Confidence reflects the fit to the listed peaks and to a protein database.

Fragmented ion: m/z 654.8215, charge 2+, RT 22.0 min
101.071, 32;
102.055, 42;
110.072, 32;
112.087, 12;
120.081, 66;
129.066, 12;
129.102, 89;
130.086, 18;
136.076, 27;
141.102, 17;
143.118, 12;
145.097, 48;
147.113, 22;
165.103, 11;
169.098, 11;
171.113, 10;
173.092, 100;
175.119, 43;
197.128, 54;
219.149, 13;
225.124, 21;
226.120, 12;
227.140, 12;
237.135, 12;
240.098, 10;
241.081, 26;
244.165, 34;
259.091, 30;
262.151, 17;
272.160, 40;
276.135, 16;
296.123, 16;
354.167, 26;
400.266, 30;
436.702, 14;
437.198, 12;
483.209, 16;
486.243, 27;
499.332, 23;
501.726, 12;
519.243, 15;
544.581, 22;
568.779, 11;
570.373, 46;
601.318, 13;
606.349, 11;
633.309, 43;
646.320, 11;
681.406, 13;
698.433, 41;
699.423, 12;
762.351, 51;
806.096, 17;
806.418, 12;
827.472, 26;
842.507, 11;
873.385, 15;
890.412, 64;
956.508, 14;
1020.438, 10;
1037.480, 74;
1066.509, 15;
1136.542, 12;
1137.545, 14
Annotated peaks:
mz,ion
101.071,imm(Q)
102.055,imm(E)
110.072,imm(H)
112.087,imm(R-NH3)
120.081,imm(F)
143.118,int. AV-CO
145.097,a2
171.113,int. AV
173.092,b2
175.119,y1
244.165,a3
262.151,y2
272.160,b3
276.135,int. FQ
436.702,y7-H2O^2
437.198,y7-NH3^2
486.243,y4
519.243,y8^2
568.779,y9^2
633.309,y5
762.351,y6
873.385,y7-NH3
890.412,y7
1037.480,y8
1136.542,y9
1137.545,y9+i
Candidate peptides:
1) TAVFQEFSHSR [almost certain, 99%]
Chemical formula: C58H85N17O18; Calculated monoisotopic mass: 1307.6258 Da; Explained intensity: 52%; Bond coverage: 8 of 10; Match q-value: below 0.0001; Species: Homo sapiens; Measured neutral mass: 1307.628 Da; Residues whose order the peaks leave open: T1-A2, S8-H9

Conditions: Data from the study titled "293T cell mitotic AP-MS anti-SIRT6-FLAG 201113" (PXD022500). Sampled organism(s): Homo sapiens. Sample details: strain: HEK293T; material: cells; treatment: paclitaxel (mitotic arrest); time: mitosis; medium: DMEM with 10% fetal bovine serum; extract: anti-FLAG immunoprecipitation, in-gel digest. The digest was prepared with trypsin. The instrument in this experiment was Q Exactive HF; ions were fragmented by HCD.